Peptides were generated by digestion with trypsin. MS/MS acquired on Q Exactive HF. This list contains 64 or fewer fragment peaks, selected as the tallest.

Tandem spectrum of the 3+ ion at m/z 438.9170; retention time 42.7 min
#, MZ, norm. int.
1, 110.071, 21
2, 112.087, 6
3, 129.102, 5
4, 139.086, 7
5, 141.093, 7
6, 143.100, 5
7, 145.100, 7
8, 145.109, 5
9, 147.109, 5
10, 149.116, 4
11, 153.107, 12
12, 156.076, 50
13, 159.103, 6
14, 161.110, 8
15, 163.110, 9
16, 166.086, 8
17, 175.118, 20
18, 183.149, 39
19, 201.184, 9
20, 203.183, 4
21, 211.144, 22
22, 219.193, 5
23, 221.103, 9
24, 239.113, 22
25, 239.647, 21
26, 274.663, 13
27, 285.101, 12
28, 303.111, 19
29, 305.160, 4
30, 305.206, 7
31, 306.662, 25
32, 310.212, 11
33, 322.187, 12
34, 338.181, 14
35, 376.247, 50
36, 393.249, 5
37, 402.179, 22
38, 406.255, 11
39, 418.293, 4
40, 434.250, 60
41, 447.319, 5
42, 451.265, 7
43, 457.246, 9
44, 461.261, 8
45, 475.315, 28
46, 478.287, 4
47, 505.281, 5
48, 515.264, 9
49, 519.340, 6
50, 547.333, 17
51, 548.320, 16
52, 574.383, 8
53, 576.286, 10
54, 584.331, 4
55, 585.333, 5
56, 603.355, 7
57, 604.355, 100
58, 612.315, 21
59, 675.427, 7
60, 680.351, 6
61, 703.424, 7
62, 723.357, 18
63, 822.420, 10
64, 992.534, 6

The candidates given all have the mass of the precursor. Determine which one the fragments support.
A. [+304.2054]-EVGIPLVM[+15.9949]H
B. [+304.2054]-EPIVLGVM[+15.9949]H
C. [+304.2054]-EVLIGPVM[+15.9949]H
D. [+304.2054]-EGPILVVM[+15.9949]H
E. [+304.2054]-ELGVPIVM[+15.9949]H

[+304.2054]-ELGVPIVM[+15.9949]H (E). Matches among the b and y ions: 8 for A, 4 for B, 4 for C, 4 for D and 10 for E.

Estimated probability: 0.99
What each peak is: 156.08 (y1), 303.11 (y2), 402.18 (y3), 515.26 (y4), 612.32 (y5), 306.66 (y5++), 434.25 (b1), 547.33 (b2), 604.36 (b3), 703.42 (b4), 239.11 (y2-CH4SO), 285.10 (y2-H2O), 338.18 (y3-CH4SO), 451.27 (y4-CH4SO), 548.32 (y5-CH4SO), 274.66 (y5-CH4SO++), 406.26 (a1), 519.34 (a2), 183.15 (int. PI-CO), 211.14 (int. PI), 310.21 (int. VPI), 457.25 (int. PIVM[+15.9949]), 110.07 (imm H)